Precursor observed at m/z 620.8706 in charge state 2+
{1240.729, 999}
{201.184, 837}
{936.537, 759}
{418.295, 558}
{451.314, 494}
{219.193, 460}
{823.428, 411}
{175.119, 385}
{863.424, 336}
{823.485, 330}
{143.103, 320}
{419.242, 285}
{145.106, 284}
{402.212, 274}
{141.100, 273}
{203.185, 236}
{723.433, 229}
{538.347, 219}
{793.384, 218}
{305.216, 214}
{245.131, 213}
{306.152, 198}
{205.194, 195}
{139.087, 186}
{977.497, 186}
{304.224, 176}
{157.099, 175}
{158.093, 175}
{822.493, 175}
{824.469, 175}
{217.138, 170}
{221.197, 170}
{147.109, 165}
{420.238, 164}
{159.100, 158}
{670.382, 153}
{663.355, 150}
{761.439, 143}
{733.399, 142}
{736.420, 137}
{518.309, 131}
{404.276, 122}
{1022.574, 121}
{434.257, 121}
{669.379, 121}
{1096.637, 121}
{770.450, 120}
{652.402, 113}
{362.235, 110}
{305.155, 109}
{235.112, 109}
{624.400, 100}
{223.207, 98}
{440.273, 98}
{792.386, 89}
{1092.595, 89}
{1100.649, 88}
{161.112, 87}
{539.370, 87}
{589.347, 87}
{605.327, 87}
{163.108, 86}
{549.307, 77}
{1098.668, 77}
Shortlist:
1. (itraq8)-LSFAVPFR: 0.99
Chemical formula: C53[13C]7H93N14[15N]O13
Theoretical neutral mass: 1239.7282 Da
Mass error: -1.3 ppm
Share of listed intensity explained: 21%
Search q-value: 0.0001
Order taken from the database: P6-F7
Peak identities: 158.093 = y1-NH3 | 175.119 = y1 | 305.155 = y2-NH3 | 305.216 = tag ion | 402.212 = y3-NH3 | 418.295 = b1 | 419.242 = y3 | 518.309 = y4 | 589.347 = y5 | 624.400 = a3 | 652.402 = b3 | 723.433 = b4 | 736.420 = y6 | 822.493 = b5

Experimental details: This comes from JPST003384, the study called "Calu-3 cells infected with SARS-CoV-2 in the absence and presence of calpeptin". Sample origin: Homo sapiens. Conditions of this sample: strain: Calu-3; material: cells. Digestion: trypsin. MS/MS acquired on TripleTOF 5600.